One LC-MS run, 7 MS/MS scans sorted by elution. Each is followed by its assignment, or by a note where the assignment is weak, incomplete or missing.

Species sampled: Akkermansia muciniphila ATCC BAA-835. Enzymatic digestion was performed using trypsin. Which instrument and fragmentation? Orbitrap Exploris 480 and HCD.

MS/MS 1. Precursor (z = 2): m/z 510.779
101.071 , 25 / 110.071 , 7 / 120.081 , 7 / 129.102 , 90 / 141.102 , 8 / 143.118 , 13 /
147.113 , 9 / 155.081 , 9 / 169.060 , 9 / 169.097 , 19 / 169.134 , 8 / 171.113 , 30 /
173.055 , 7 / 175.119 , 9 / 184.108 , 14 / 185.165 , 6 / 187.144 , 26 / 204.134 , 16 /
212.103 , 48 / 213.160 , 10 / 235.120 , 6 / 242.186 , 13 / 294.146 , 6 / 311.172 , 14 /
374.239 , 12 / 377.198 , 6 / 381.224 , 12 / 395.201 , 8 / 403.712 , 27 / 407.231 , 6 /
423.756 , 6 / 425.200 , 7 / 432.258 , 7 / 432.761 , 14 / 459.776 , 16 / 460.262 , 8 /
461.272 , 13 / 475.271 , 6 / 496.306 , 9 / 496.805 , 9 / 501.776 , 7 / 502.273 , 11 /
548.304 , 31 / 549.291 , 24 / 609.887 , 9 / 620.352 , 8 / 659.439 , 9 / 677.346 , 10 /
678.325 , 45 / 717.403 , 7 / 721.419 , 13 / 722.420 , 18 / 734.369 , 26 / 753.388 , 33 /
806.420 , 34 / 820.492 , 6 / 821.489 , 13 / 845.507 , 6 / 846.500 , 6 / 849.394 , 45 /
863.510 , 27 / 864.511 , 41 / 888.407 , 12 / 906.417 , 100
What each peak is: 175.119 y1 +R; 678.325 y5; 806.420 y6 +K; 403.712 y6(2+); 460.262 y7(2+) +L; 395.201 y6-NH3(2+); 187.144 a2; 501.776 p-H2O(2+); 502.273 p-NH3(2+)
Peptide matches:
1. TLKELC(+71.04)SR (toss-up, 60%)
2. TLKEIC(+71.04)SR (long shot, 15%)
These differ only by I and L, which have the same mass.
Measured neutral mass: 1019.543 Da

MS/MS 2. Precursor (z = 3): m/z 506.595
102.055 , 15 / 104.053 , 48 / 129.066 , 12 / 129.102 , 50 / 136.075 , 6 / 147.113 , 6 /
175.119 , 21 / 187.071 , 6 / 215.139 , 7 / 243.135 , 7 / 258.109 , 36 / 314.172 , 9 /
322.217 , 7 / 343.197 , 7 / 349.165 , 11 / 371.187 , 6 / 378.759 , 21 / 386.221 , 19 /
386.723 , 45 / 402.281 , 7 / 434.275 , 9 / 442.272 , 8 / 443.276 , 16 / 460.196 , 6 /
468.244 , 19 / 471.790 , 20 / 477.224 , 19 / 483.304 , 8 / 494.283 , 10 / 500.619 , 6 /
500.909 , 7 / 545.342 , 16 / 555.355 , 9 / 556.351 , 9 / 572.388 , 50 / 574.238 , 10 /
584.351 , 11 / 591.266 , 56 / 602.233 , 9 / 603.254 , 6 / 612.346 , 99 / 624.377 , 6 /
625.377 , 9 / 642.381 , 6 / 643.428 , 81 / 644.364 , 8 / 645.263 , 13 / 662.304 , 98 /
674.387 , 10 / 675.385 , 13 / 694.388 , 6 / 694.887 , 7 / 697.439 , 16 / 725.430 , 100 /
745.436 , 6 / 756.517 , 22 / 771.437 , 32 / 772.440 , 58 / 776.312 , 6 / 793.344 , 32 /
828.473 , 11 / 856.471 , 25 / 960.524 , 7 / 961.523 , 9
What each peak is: 175.119 y1 +R; 349.165 y2 +C(+71.04); 477.224 y3 +Q; 591.266 y4 +N; 662.304 y5 +A; 793.344 y6 +M; 483.304 b5; 612.346 b6 +E; 725.430 b7 +L; 856.471 b8 +M; 460.196 y3-NH3; 574.238 y4-NH3; 776.312 y6-NH3; 584.351 a6; 697.439 a7; 828.473 a8; 187.071 int(GE); 215.139 int(EL-CO); 243.135 int(EL); 102.055 E immonium; 104.053 M immonium
Peptide matches:
1. VRAVGELMANQC(+71.04)R (very likely, 90%)
Backbone bonds with an ion: 8 of 12
Organism: Akkermansia muciniphila
Measured neutral mass: 1516.763 Da

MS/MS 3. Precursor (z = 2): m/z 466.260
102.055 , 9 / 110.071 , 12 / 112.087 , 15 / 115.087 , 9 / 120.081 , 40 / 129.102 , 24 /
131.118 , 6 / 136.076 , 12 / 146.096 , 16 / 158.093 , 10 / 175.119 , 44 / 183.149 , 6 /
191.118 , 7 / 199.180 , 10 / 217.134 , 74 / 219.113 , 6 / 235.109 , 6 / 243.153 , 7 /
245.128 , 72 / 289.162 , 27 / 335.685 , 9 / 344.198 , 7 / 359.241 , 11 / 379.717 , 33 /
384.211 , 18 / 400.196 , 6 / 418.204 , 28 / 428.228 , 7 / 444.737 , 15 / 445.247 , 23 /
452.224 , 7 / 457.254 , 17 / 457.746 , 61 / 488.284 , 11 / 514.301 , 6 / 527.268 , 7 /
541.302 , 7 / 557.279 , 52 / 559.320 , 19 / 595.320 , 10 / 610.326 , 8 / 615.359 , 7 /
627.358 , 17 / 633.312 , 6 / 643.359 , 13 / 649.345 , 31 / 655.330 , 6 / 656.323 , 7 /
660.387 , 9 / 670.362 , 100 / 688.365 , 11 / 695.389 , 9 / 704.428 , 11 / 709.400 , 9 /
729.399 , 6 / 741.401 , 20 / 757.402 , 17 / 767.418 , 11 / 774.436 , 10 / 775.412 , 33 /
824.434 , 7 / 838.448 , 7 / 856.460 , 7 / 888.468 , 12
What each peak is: 175.119 y1 +R; 289.162 y3 +GG; 418.204 y4 +E; 344.198 y6(2+) +IR; 379.717 y7(2+) +A; 245.128 b2 +(+26.02)-FA; 643.359 b5 +IRE; 757.402 b7 +GG; 158.093 y1-NH3; 400.196 y4-H2O; 557.279 y5-NH3; 670.362 y6-NH3; 335.685 y6-NH3(2+); 741.401 y7-NH3; 146.096 a1; 217.134 a2; 615.359 a5; 729.399 a7; 457.254 p-H2O(2+); 457.746 p-NH3(2+); 102.055 E immonium; 112.087 R-NH3 immonium; 120.081 F immonium
Peptide matches:
1. (+26.02)-FAIREGGR (very likely, 85%)
Backbone bonds with an ion: 5 of 7
Organism: Akkermansia muciniphila
Measured neutral mass: 930.505 Da

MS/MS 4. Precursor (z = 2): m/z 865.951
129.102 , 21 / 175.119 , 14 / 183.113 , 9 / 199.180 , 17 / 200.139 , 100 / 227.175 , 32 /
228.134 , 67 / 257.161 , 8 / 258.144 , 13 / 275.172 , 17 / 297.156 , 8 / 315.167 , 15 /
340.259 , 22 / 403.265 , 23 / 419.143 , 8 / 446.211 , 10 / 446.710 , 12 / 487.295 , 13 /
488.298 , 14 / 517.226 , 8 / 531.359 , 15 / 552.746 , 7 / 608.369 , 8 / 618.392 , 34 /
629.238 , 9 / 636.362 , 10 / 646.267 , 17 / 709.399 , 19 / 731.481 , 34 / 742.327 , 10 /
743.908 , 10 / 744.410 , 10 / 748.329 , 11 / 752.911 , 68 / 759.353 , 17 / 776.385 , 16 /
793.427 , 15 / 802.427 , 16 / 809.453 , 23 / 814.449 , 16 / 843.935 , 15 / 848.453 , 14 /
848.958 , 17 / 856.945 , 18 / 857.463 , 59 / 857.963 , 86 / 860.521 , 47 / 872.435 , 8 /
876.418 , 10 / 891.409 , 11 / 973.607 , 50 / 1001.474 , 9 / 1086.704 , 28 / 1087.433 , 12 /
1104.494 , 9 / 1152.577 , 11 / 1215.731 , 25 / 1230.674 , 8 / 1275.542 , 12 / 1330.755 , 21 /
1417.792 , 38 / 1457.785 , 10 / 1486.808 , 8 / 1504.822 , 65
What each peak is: 175.119 y1 +R; 776.385 y6; 891.409 y7 +D; 446.211 y7(2+); 227.175 b2 +LI; 340.259 b3 +I; 759.353 y6-NH3; 199.180 a2; 446.710 y7(2+) 13C
Peptide matches:
1. LIIVSTPDDEARNMR at M+1 (likely, 75%)
Measured neutral mass: 1729.887 Da (M+1 peak)

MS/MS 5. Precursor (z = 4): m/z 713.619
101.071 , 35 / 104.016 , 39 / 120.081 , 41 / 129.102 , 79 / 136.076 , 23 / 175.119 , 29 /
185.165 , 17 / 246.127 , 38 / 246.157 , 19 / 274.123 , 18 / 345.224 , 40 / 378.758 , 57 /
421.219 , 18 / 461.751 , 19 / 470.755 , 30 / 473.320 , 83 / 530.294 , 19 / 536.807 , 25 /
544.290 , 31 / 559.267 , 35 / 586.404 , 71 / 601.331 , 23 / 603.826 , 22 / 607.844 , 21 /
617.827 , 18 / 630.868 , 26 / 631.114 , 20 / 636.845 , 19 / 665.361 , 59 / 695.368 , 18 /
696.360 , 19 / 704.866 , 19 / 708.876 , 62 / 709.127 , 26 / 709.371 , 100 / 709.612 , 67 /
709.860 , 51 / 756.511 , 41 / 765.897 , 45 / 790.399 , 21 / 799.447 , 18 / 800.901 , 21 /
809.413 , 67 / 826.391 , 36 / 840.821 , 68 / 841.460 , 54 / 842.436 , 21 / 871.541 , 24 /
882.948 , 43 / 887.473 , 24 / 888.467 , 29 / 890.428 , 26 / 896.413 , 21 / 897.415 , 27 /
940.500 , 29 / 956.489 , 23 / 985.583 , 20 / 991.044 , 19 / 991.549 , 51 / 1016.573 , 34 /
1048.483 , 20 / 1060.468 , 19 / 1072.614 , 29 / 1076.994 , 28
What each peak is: 175.119 y1 +R; 246.157 y2 +A; 345.224 y3 +V; 473.320 y4 +K; 586.404 y5 +I; 756.511 y7 +GL; 378.758 y7(2+); 871.541 y8 +D; 985.583 y9 +N; 1072.614 y10 +S; 536.807 y10(2+); 601.331 y11(2+) +E; 636.845 y12(2+) +A; 665.361 y13(2+) +G; 708.876 y14(2+) +S; 765.897 y15(2+) +N; 809.413 y16(2+) +S; 882.948 y17(2+) +F; 956.489 y18(2+) +F; 274.123 b2 +C(+71.04)V; 559.267 b4 +ER; 421.219 b7(2+) +PGK; 940.500 b8 +V; 470.755 b8(2+); 544.290 b9(2+) +F; 617.827 b10(2+) +F; 890.428 b16(2+); 1048.483 b19(2+) +SND; 1076.994 b20(2+) +G; 800.901 y16-NH3(2+); 461.751 b8-H2O(2+); 246.127 a2; 120.081 F immonium; 709.371 y14(2+) 13C
Peptide matches:
1. C(+71.04)VERPGKVFFSNSGAESNDGLIKVAR (likely, 75%)
Measured neutral mass: 2850.447 Da

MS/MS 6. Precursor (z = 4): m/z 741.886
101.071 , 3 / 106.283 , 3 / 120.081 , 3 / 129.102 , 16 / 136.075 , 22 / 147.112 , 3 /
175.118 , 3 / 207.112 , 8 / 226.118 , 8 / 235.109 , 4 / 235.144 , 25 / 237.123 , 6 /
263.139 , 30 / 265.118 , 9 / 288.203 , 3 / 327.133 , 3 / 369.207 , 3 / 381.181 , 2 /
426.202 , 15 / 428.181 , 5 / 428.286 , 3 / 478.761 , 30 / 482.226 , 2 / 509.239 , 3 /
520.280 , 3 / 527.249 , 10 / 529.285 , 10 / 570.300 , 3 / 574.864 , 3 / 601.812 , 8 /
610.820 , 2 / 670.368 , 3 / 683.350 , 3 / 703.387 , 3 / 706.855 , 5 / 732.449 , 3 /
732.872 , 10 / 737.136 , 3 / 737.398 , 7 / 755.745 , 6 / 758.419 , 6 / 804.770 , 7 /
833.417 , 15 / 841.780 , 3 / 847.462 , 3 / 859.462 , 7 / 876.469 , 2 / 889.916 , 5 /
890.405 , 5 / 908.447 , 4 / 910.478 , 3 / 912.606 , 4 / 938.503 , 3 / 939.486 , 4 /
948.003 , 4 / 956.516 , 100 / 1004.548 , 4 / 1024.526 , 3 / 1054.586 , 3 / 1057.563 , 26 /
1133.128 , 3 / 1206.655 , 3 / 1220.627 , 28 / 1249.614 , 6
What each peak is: 175.118 y1 +R; 737.398 y7; 369.207 y7(2+); 948.003 y17(2+); 1004.548 y18(2+) +L; 1133.128 y21(2+) +GTV; 755.745 y21(3+); 1206.655 y22(2+) +F; 804.770 y22(3+); 910.478 y25(3+) +TSQ(+0.98); 235.109 b2 +AY; 939.486 y17-NH3(2+); 207.112 a2; 737.136 p-H2O(4+); 120.081 F immonium; 136.075 Y immonium
Peptide matches:
1. AYTSQ(+0.98)FGTVLTTHSIRDLPHPGHTLGR at M+1 (toss-up, 40%)
2. AYTSQFGTVLTTHSIRDLPHPGHTLGR at M+2 (toss-up, 40%)
The extra dalton could be deamidation or an isotope peak.
Measured neutral mass: 2963.515 Da (M+1 peak)

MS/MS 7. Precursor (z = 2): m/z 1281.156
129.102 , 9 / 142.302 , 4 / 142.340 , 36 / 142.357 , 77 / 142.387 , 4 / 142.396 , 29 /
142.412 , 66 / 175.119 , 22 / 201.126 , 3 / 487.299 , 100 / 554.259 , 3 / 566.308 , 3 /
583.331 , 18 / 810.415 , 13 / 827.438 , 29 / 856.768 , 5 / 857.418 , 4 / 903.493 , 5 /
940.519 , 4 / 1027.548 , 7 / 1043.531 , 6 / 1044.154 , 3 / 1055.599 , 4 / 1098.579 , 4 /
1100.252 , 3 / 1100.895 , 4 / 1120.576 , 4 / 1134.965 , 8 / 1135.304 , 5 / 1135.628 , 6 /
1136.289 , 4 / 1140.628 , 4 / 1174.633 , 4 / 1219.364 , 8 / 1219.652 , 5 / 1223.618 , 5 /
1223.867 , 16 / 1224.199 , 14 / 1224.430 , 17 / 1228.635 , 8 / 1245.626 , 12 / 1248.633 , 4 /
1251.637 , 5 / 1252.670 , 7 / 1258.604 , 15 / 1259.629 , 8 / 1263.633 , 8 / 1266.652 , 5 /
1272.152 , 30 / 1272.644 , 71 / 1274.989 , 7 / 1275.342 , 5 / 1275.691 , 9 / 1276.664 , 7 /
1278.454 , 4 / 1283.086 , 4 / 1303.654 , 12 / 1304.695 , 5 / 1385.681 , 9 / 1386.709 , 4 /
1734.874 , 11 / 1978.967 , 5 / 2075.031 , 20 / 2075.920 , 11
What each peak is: 175.119 y1 +R; 487.299 y4 +NVV; 827.438 y7 +PQD; 940.519 y8 +I; 1027.548 y9 +S; 1140.628 y10 +L; 1978.967 y17; 583.331 b6; 1258.604 b12; 1734.874 b16; 810.415 y7-NH3; 566.308 b6-NH3; 129.102 a2; 1272.152 p-H2O(2+); 1272.644 p-NH3(2+); 201.126 int(LS); 554.259 int(PQDNV)
Peptide matches:
1. GVGVNRPGC(+71.04)FAEYLSIPQDNVVR (long shot, 35%)
Measured neutral mass: 2560.297 Da